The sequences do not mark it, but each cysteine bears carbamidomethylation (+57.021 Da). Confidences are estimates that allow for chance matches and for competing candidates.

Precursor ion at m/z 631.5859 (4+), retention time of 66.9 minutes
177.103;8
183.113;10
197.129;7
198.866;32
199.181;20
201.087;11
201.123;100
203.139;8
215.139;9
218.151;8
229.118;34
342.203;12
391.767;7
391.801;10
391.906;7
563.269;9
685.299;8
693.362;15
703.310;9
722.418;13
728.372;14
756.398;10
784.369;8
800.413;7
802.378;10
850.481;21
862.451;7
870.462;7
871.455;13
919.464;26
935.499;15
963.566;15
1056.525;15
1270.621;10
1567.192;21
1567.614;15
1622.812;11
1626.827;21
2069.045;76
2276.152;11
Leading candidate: DILLAEELDKLVDHDKITDEAK (prob. 0.99)
Modified residues: none
Monoisotopic mass: 2522.3116 Da
Bond coverage: 11 of 21
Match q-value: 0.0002
Protein: ATP-dependent protease ATPase subunit HslU (hslU, A0A0B7GV17)
Protein positions: 265-286
Neutral mass: 2522.314 Da
Residues the ladder does not order: D1-I2, A5-E7, K10-L11, V12-D13, D15-I17, T18-E20, A21-K22
Identified fragments:
- 218.15: y2
- 563.27: y5
- 919.46: y8
- 1056.53: y9
- 1270.62: y11
- 756.40: y13++
- 1626.83: y14
- 870.46: y15++
- 2069.05: y18
- 229.12: b2
- 342.20: b3
- 201.12: a2
- 197.13: int IT-H2O
- 201.09: int AE
- 215.14: int IT

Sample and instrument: Recorded for this sample: organism: Treponema phagedenis; material: cell pellet. The digest was prepared with trypsin. The measurements were made on Q Exactive.